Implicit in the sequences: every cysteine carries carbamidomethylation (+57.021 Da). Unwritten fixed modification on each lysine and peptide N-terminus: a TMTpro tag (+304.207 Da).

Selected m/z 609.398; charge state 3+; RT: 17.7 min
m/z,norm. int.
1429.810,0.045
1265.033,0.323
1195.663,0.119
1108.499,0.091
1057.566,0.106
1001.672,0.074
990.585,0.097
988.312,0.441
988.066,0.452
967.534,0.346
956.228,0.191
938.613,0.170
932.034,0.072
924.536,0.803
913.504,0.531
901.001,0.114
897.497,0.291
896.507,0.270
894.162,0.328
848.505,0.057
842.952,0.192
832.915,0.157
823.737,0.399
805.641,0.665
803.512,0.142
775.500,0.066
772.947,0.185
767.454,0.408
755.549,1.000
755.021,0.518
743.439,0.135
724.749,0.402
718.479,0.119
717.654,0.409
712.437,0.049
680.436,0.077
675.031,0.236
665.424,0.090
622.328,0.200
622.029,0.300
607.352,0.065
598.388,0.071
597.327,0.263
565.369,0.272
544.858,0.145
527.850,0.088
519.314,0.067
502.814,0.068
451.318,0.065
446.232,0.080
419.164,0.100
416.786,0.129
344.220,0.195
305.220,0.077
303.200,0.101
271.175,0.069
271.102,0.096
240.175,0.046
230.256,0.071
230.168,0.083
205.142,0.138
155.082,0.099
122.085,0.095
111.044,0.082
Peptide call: FLFILLGPLGK
Confidence: 0.90
Runners-up: nothing close
Mods: only the fixed ones; Elemental formula: C79[13C]14H150N14[15N]4O18; Monoisotopic mass: 1825.1727 Da; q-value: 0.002; Protein: Sodium-driven chloride bicarbonate exchanger (SLC4A10, Q6U841); Observed mass: 1825.172 Da; Order not fixed by the main ion series: F1-L2, P8-G10
Identified fragments:
y1 451.318
b2 565.369
b3 712.437
y4 718.479
y5 775.500
b5 938.613
y7 1001.672

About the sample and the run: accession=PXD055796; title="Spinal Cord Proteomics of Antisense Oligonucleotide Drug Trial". Origin (species): Homo sapiens. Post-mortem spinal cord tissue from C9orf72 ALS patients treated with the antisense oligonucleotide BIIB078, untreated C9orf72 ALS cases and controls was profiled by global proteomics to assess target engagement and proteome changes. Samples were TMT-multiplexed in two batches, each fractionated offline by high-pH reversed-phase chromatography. Recorded for this sample: run type: fraction series; material: spinal cord tissue; extract: high-pH reversed-phase peptide fraction; fraction: 87. The protease here was trypsin. For these measurements the instrument was Orbitrap Astral and fragmentation was done by HCD.